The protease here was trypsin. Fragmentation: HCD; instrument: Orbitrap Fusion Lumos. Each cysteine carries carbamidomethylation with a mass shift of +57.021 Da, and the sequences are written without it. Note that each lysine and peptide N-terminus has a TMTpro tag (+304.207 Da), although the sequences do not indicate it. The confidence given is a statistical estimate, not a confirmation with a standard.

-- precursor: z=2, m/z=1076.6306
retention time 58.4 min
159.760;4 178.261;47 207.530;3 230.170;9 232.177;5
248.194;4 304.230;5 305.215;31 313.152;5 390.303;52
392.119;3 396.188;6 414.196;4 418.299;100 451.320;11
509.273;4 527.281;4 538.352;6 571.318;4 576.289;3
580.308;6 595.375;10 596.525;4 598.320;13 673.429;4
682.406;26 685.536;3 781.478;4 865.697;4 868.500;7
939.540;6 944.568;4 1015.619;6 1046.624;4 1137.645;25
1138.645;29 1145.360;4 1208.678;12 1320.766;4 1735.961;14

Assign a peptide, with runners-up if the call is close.
IPGTGTLAPTASVSGSK
Assignment confidence: 0.99

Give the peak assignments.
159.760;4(none) 178.261;47(none) 207.530;3(none) 230.170;9(none) 232.177;5(none)
248.194;4(none) 304.230;5(none) 305.215;31(cleaved tag) 313.152;5(internal PGTG) 390.303;52(a1)
392.119;3(none) 396.188;6(none) 414.196;4(internal PGTGT) 418.299;100(b1) 451.320;11(y1)
509.273;4(none) 527.281;4(internal PGTGTL) 538.352;6(y2) 571.318;4(none) 576.289;3(none)
580.308;6(none) 595.375;10(y3) 596.525;4(none) 598.320;13(none) 673.429;4(b4)
682.406;26(y4) 685.536;3(none) 781.478;4(y5) 865.697;4(none) 868.500;7(y6)
939.540;6(y7) 944.568;4(b7) 1015.619;6(b8) 1046.624;4(none) 1137.645;25(y9)
1138.645;29(y9+i) 1145.360;4(none) 1208.678;12(y10) 1320.766;4(none) 1735.961;14(none)

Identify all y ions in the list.
y1, y2, y3, y4, y5, y6, y7, y9 and y10.

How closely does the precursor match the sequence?
m/z calculated: 1076.6271. Resulting error: +3.3 ppm.